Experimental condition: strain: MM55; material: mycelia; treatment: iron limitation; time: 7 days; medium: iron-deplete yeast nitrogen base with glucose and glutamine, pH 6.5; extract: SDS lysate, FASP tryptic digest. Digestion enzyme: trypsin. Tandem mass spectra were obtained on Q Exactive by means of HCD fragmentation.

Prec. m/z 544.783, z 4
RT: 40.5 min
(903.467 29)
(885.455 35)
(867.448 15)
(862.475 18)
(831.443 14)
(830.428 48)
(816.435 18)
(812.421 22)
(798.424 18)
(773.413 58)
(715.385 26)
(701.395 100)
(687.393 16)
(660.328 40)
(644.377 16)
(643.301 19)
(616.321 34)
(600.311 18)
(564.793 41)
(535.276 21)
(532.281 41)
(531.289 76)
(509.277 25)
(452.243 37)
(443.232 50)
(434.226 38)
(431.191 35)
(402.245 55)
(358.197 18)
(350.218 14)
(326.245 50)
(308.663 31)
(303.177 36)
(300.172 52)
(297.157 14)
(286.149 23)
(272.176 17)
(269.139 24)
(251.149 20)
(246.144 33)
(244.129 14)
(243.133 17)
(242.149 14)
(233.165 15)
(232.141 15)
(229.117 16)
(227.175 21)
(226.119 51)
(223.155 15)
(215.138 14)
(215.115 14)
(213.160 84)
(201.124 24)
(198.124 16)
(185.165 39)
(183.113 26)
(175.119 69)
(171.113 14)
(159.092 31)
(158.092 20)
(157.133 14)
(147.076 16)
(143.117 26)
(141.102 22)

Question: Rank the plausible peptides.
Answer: HLVHEVTSPQAFEGLEVAGR, secure, 99%

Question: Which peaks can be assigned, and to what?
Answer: y(7) = 701.395, int(LV) = 213.160, y(5) = 531.289, y(1) = 175.119, y(4) = 402.245, int(PQ) = 226.119, b(8)-H2O++ = 443.232, y(8) = 830.428, b(10)++ = 564.793, int(LV-CO) = 185.165, b(8)++ = 452.243, y(3) = 303.177, b(8)-H2O = 885.455, b(5) = 616.321, b(5)++ = 308.663, b(8) = 903.467, b(6) = 715.385, int(GL-CO) = 143.117, int(VT-H2O) = 183.113, int(VT) = 201.124, y(3)-NH3 = 286.149, y(8)-H2O = 812.421, y(1)-NH3 = 158.092, b(2) = 251.149, b(6)++ = 358.197, b(7) = 816.435, b(7)-H2O = 798.424, b(11)++ = 600.311, int(LE) = 243.133, a(6) = 687.393, y(6) = 644.377, int(EV) = 229.117, int(PQ-CO) = 198.124, a(2) = 223.155, y(2) = 232.141, int(LE-CO) = 215.138, y(2)-NH3 = 215.115, int(PQA) = 297.157, b(3) = 350.218, int(GL) = 171.113